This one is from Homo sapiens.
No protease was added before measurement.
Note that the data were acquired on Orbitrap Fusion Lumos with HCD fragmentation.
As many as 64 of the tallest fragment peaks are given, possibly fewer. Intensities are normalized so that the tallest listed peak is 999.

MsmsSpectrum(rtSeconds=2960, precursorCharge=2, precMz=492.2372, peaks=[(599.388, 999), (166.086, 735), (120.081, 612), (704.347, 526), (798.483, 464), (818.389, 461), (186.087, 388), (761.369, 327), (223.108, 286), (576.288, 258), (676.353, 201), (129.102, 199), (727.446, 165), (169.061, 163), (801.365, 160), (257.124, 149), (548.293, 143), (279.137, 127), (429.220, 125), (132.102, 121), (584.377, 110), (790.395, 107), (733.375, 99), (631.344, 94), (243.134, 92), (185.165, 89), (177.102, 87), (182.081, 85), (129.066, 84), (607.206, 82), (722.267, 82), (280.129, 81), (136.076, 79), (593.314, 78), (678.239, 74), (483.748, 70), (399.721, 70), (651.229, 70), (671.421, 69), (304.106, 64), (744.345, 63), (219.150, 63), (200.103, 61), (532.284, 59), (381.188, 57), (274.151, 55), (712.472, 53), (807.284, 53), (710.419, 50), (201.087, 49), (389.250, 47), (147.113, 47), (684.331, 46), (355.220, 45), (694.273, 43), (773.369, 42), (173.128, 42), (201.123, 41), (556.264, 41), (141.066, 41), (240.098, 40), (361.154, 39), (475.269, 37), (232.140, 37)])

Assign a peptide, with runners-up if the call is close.
RQGSFQGGF [near certain, 99%]

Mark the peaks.
166.086 y1 +F; 223.108 y2 +G; 280.129 y3 +G; 429.220 b4; 576.288 b5 +F; 704.347 b6 +Q; 761.369 b7 +G; 381.188 b7²⁺; 818.389 b8 +G; 744.345 b7-NH3; 801.365 b8-NH3; 548.293 a5; 676.353 a6; 733.375 a7; 790.395 a8; 120.081 immonium F